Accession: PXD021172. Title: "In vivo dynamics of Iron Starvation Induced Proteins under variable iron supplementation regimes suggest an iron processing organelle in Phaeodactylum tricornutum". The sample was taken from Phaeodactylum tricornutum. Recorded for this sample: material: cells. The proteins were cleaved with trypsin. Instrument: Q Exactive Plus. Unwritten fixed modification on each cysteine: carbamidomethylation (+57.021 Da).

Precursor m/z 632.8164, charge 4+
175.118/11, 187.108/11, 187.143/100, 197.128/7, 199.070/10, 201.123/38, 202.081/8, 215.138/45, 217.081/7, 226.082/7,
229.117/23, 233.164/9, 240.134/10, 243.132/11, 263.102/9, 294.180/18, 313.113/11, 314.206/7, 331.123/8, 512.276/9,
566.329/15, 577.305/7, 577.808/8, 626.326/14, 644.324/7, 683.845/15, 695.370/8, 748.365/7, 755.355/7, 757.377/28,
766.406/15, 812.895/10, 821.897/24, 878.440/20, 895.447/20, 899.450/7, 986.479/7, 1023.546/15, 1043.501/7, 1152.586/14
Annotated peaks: 294.18 y(2) | 566.33 y(5) | 695.37 y(6) | 766.41 y(7) | 895.45 y(8) | 1023.55 y(9) | 512.28 y(9)(2+) | 1152.59 y(10) | 626.33 y(11)(2+) | 683.85 y(12)(2+) | 757.38 y(13)(2+) | 821.90 y(14)(2+) | 878.44 y(15)(2+) | 986.48 y(17)(2+) | 1043.50 y(18)(2+) | 215.14 b(2) | 314.21 b(3) | 644.32 b(6) | 812.90 y(14)-18(2+) | 197.13 b(2)-18 | 755.36 b(7)-18 | 187.14 a(2) | 199.07 internal-SE-18 | 201.12 internal-VE-28 | 202.08 internal-NS | 217.08 internal-SE | 229.12 internal-VE | 243.13 internal-EI | 263.10 internal-FD | 313.11 internal-ENS-18 | 331.12 internal-ENS
Interpretation: TLVENSEIEFDVEKEAESGKFK (confidence 99%)
Theoretical neutral mass: 2527.2330 Da
Precursor mass error: +1.4 ppm
Cleavages seen: 17 of 21
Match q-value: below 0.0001
Protein: CSD domain-containing protein (PHATRDRAFT_47905, B7G5B5)
Residues: 48-69
Precursor neutral mass: 2527.236 Da